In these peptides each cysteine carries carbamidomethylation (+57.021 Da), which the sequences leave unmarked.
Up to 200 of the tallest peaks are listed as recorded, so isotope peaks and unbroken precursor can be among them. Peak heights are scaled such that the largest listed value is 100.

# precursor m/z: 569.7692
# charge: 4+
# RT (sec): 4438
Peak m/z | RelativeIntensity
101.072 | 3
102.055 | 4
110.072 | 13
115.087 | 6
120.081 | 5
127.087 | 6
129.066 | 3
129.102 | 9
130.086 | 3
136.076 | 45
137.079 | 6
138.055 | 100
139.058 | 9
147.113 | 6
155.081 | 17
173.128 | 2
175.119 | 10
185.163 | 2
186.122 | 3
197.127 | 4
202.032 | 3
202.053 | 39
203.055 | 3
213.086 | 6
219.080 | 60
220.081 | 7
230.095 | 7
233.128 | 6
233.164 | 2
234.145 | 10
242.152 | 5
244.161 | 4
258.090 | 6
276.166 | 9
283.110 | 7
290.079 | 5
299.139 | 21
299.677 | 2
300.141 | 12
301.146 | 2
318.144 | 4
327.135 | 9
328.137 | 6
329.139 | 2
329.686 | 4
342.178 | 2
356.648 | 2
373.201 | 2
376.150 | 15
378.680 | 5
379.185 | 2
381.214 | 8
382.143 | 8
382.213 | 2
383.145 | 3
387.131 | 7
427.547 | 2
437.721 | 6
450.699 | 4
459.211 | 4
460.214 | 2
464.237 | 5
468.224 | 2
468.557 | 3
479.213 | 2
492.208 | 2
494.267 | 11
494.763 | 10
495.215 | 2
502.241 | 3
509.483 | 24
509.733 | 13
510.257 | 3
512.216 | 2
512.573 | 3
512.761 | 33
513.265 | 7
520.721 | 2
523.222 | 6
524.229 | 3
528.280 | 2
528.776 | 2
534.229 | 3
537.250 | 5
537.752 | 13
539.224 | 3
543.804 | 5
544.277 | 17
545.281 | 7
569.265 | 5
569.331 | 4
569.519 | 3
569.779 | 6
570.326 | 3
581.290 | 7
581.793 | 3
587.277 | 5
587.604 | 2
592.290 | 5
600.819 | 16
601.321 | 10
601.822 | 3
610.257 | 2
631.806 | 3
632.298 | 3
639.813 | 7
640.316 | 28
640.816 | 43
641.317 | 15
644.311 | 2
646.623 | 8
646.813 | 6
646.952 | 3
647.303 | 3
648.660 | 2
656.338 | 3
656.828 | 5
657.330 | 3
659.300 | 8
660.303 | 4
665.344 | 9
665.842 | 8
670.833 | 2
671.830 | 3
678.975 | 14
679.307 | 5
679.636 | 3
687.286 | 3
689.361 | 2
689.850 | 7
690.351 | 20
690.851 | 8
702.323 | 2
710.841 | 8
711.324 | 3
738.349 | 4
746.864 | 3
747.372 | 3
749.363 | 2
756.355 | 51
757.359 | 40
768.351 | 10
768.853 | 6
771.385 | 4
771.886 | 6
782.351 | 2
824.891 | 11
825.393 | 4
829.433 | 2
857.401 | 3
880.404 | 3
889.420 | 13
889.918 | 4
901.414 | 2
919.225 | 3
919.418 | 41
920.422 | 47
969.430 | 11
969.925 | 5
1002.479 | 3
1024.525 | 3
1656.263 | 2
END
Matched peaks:
y1 +R	175.12
y2 +T	276.17
y5++ +RPE	329.69
y8++ +GPD	464.24
y9 +P	1024.53
y9++	512.76
y9+++	342.18
y10++ +H	581.29
y11++ +M	646.81
y12++ +Q	710.84
y13++ +D	768.35
y13+++	512.57
y14++ +L	824.89
y15++ +E	889.42
y16++ +C	969.43
y16+++	646.62
y17+++ +P	678.98
y17++++	509.48
y18++++ +L	537.75
b2 +GA	129.07
b3 +L	242.15
y6-NH3	756.36
y6-NH3++	378.68
y12-NH3++	702.32
y15-H2O++	880.40
b6-H2O	610.26
a2	101.07
PCE internal	387.13
imm. E	102.06
imm. H	110.07
y6-NH3++ iso1	379.19
y17++++ iso1	509.73
y9++ iso1	513.27
y10++ iso1	581.79
y16+++ iso1	646.95
y17+++ iso1	679.31
y17+++ iso2	679.64
y6-NH3 iso1	757.36
y13++ iso1	768.85
y14++ iso1	825.39
y15++ iso1	889.92
y16++ iso1	969.93
Putative IDs:
1. GALPCELDQMHPGPDRPETR	very strong
Formula: C94H150N30O32S2
Mass error: +0.1 ppm
Backbone bonds with an ion: 14 of 19
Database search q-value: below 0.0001
Precursor neutral mass: 2275.048 Da
Apparently also in the isolation window: AM(ox)YPDYFSK (2+, m/z 569.25): y1 147.11, b2 219.08, y2 234.15, y3 381.21, b3 382.14, y4 544.28, y5 659.30, y7 919.42

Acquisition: The specimen is from Mus musculus. The sample: genotype: wild type; material: kidney; extract: integral membrane fraction (carbonate-extracted); time: adult. Proteins were proteolysed with trypsin.